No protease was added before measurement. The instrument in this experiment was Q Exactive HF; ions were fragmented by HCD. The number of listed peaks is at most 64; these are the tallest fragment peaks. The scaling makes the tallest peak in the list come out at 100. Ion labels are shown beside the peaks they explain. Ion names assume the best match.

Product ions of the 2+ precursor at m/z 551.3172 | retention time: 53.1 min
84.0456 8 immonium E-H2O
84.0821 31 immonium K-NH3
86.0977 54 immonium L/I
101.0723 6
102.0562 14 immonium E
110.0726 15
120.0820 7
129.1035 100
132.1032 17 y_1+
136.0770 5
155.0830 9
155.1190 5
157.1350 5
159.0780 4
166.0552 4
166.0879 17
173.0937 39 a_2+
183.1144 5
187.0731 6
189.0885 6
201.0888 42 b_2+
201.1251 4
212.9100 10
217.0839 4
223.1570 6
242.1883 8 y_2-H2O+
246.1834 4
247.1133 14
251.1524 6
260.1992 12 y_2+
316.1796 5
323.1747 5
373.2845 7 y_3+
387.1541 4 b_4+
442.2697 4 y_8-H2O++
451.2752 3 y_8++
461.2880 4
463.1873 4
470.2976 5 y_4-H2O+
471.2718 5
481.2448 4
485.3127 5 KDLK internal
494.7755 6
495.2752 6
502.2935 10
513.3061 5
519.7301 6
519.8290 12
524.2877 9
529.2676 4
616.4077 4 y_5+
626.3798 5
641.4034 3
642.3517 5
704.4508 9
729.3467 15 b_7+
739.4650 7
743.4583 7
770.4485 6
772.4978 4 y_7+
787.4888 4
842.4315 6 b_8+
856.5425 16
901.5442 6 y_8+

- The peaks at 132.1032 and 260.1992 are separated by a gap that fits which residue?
  Gap: 128.0960 | Match: lysine (K) | Residue mass: 128.0950

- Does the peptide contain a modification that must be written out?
  No, none.

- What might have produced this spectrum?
  AEEGVKDLKI - 99%

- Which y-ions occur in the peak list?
  y1, y2, y3, y5, y7 and y8.

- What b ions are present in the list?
  b2, b4, b7 and b8.

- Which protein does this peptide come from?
  Eukaryotic translation initiation factor 2 subunit 2 (EIF2S2, P20042), residues 94 to 103.